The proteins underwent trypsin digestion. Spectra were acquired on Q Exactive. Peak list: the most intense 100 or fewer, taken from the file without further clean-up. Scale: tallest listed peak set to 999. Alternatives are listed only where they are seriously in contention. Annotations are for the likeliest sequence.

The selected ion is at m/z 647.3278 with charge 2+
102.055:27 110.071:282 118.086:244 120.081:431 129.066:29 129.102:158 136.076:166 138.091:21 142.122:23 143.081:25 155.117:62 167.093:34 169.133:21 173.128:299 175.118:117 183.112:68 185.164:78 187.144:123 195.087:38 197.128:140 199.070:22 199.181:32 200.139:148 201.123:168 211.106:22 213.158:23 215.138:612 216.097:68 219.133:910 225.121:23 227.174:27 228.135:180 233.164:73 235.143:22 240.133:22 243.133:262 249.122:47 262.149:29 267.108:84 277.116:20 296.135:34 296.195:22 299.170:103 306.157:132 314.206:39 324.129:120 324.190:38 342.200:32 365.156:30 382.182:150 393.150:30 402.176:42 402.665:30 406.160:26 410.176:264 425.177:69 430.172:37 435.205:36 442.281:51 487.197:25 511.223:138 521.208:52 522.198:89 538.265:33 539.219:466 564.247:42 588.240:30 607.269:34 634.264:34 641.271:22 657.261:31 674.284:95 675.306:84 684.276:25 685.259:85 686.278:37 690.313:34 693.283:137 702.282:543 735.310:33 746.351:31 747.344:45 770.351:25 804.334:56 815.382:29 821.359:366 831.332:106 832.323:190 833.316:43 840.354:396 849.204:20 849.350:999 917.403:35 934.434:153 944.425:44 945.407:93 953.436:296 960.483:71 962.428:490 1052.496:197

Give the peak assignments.
849.350 b7, 219.133 y2, 215.138 int IT, 702.282 b6, 962.428 b8, 539.219 b5, 120.081 imm F, 821.359 a7, 110.071 imm H, 410.176 b4, 118.086 y1, 832.323 b7-NH3, 201.123 y2-H2O, 136.076 imm Y, 934.434 a8, 382.182 a4, 197.128 int IT-H2O, 511.223 a5, 187.144 int IT-CO, 324.129 int GHE, 831.332 b7-H2O, 674.284 a6, 945.407 b8-NH3, 685.259 b6-NH3, 267.108 int HE, 425.177 b7 2+, 216.097 b2, 521.208 b5-H2O, 944.425 b8-H2O, 314.206 y3-H2O, 195.087 int GH, 430.172 int HEY, 167.093 int GH-CO, 296.135 int TGH, 538.265 b9 2+, 199.181 int II-CO, 393.150 b4-NH3, 102.055 imm E, 227.174 int II, 684.276 b6-H2O, 199.070 b2-NH3

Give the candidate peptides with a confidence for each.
{"NTGHEYFIITV": "almost certain, 99%"}
Probable co-eluting peptide: ELVIFEEEMR, charge 2, m/z 647.82; its peaks: 175.118 y1, 243.133 b2, 306.157 y2, 342.200 b3, 693.283 y5, 840.354 y6, 953.436 y7